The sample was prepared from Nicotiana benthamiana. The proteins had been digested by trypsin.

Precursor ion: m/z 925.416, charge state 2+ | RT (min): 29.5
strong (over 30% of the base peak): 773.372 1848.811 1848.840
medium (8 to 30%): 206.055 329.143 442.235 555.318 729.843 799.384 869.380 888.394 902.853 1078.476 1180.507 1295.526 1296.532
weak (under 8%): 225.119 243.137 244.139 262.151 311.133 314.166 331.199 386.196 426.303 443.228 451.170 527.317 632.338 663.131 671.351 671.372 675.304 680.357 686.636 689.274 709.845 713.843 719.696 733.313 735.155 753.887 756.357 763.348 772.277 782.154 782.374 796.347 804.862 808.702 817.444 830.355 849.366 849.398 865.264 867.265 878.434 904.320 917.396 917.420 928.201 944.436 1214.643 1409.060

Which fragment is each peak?
262.151: y2 +SR; 773.372: y6; 888.394: y7 +D; 1180.507: y9 +EY; 1295.526: y10 +D; 243.137: b2 +LE; 314.166: b3 +A; 442.235: b4 +Q; 555.318: b5 +I; 799.384: b7 +DE; 244.139: y2-H2O; 756.357: y6-NH3; 225.119: b2-H2O; 944.436: b8-H2O; 527.317: a5; 1296.532: y10 M+1

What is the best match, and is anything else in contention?
LEAQIDEYDPWNNSR
Probability correct: 99%
Other possibilities: none in contention

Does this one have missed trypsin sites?
There are none.